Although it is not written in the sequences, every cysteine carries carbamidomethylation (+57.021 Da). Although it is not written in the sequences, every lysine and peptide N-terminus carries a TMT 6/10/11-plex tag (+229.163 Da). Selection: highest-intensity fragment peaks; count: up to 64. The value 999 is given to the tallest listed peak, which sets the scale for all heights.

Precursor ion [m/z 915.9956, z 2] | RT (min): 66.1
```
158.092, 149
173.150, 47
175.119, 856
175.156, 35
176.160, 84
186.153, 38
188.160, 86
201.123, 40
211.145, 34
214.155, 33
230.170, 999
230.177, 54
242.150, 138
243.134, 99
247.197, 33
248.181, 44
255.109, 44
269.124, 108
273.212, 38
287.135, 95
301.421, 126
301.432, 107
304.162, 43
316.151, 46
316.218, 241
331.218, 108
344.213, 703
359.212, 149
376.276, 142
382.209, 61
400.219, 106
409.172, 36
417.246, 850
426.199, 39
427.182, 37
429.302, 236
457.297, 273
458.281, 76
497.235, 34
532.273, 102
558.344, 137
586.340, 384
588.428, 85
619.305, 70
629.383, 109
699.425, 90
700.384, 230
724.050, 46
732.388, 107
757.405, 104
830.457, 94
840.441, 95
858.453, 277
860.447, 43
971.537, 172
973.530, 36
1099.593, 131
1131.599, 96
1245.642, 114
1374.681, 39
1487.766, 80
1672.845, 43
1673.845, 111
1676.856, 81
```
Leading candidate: NLENGTLQLSDLER (confidence 0.99)
PTMs: only the fixed ones
Intensity explained: 77%
Bonds covered: 13 of 13
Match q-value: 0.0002
Protein: Serine/threonine-protein kinase 24 (Stk24, Q99KH8)
Taxon: Mus musculus
Observed mass: 1829.977 Da
Stretches of unproven order: none
Annotated peaks: 230.170 [intact tag], 175.119 [y1], 417.246 [y3], 344.213 [b1], 586.340 [b3], 858.453 [b6], 457.297 [b2], 316.218 [a1], 429.302 [a2], 700.384 [b4], 971.537 [b7], 158.092 [y1-NH3], 242.150 [internal-LQ], 558.344 [a3], 1099.593 [b8], 1245.642 [y11], 732.388 [y6], 400.219 [y3-NH3], 757.405 [b5], 532.273 [y4], 243.134 [internal-LE], 1131.599 [y10], 840.441 [b6-H2O], 287.135 [y2-NH3], 830.457 [a6], 1487.766 [y13], 619.305 [y5], 316.151 [internal-LSD], 860.447 [y7], 304.162 [y2], 201.123 [internal-LS], 1374.681 [y12], 973.530 [y8], 214.155 [internal-LQ-CO]

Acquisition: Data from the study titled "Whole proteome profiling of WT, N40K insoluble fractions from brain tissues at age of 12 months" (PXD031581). Sample from Mus musculus. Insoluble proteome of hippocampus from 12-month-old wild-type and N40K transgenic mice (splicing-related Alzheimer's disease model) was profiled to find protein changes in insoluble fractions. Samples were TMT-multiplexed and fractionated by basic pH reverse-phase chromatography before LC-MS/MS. Conditions of this sample: run type: fraction series; material: hippocampus; time: 12 months of age; extract: RIPA-insoluble fraction (8 M urea, 2% SDS); tmt mix: wild type and N40K transgenic; fraction: 35. Proteolysis was carried out with trypsin. Precursors were fragmented using HCD; instrument: Q Exactive HF.